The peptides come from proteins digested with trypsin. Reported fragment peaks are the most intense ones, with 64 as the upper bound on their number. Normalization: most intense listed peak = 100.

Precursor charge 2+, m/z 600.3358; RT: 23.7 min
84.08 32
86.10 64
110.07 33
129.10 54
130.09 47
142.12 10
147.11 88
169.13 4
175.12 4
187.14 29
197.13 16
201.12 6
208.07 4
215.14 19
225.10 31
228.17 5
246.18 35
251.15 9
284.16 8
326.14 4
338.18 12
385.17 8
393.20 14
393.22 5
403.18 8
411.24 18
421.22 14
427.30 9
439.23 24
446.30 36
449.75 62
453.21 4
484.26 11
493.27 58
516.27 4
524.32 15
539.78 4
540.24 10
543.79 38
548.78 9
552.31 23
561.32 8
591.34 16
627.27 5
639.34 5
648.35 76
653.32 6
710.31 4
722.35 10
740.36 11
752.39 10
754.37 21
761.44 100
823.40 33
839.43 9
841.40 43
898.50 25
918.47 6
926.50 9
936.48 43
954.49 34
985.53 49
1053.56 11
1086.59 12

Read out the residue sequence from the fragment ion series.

For the precursor at m/z 600.3358 in charge state 2+, the neutral mass is 1198.657 Da.

y series, reading in from the C-terminus, initial value water plus a proton (19.018):
y1 147.11: +128.09 = K
y2 246.18: +99.07 = V
y4 446.30: +200.12 = a gap, perhaps L/I + S, or T + V
y5 561.32: +115.02 = D
y6 648.35: +87.03 = S
y7 761.44: +113.09 = L/I
y8 898.50: +137.06 = H
y9 985.53: +87.03 = S
y10 1086.59: +101.06 = T
The gap from the last y ion to the whole peptide (MH+) is 113.07, which corresponds to L/I

b ions, from the N-terminus, starting at a proton (1.007):
b2 215.14: +214.13 = a gap, perhaps L/I + T
b4 439.23: +224.09 = a gap, perhaps H + S
b5 552.31: +113.08 = L/I
b6 639.34: +87.03 = S
b7 754.37: +115.03 = D
b8 841.40: +87.03 = S
b9 954.49: +113.09 = L/I
b10 1053.56: +99.07 = V
Gap between the last b ion and the whole peptide (MH+, less water): 128.09 = K

So the match is LTSHLSDSLVK, and its mass works out to 1198.656 Da. The masses do not tell L from I, so that choice is not read from the ladders.

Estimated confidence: very high
Matched peaks: K-NH3 immonium = 84.08, L/I immonium = 86.10, H immonium = 110.07, y1-H2O = 129.10, y1-NH3 = 130.09, y1 = 147.11, a2 = 187.14, b2-H2O = 197.13, internal LS = 201.12, b2 = 215.14, internal SH = 225.10, y2-H2O = 228.17, y2 = 246.18, internal HL = 251.15, b3-H2O = 284.16, internal TSH = 326.14, internal SHL = 338.18, internal LSDS = 403.18, a4 = 411.24, b4-H2O = 421.22, b4 = 439.23, y4 = 446.30, y8^2 = 449.75, internal HLSD = 453.21, y9-H2O^2 = 484.26, y9^2 = 493.27, a5 = 524.32, y10^2 = 543.79, b5 = 552.31, y5 = 561.32, parent-H2O^2 = 591.34, b6 = 639.34, y6 = 648.35, b7 = 754.37, y7 = 761.44, b8-H2O = 823.40, b8 = 841.40, y8 = 898.50, a9 = 926.50, b9-H2O = 936.48, b9 = 954.49, y9 = 985.53, b10 = 1053.56, y10 = 1086.59